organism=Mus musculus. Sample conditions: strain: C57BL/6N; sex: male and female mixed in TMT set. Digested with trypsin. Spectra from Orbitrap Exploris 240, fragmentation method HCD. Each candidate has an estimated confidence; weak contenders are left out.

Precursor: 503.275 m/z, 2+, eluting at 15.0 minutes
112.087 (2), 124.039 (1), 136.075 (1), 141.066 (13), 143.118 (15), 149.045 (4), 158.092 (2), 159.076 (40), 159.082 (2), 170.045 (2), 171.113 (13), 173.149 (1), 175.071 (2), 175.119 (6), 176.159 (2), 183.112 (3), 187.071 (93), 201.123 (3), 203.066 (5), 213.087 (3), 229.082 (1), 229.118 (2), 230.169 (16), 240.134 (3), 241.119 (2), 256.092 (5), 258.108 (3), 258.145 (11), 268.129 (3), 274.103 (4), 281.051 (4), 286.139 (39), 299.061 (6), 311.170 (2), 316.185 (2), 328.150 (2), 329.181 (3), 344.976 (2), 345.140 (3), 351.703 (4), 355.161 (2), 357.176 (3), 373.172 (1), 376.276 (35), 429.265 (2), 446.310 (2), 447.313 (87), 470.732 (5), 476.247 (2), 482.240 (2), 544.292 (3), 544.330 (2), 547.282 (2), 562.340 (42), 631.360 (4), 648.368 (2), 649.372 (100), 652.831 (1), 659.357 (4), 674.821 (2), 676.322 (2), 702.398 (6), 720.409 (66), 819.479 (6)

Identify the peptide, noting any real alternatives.
GEVASDAK(+229.16)
Conf.: 0.99

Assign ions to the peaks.
649.372 y4 | 187.071 b2 | 447.313 y2 | 720.409 y5 | 562.340 y3 | 159.076 a2 | 286.139 b3 | 376.276 y1 | 230.169 cleaved tag | 143.118 internal VA-CO | 171.113 internal VA | 258.145 a3 | 702.398 y5-H2O | 819.479 y6 | 256.092 internal ASD-H2O | 203.066 internal SD | 351.703 y5-H2O^2+ | 631.360 y4-H2O | 274.103 internal ASD | 329.181 a4 | 268.129 b3-H2O | 345.140 internal ASDA | 357.176 b4 | 201.123 internal EV-CO | 316.185 y4-H2O^2+ | 544.330 y3-H2O | 229.118 internal EV | 175.071 internal SD-CO | 373.172 internal VASD

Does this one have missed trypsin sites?
Zero.

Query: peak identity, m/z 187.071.
Identity of m/z 187.071: b2 - the first 2 residues (GE), charge 1+.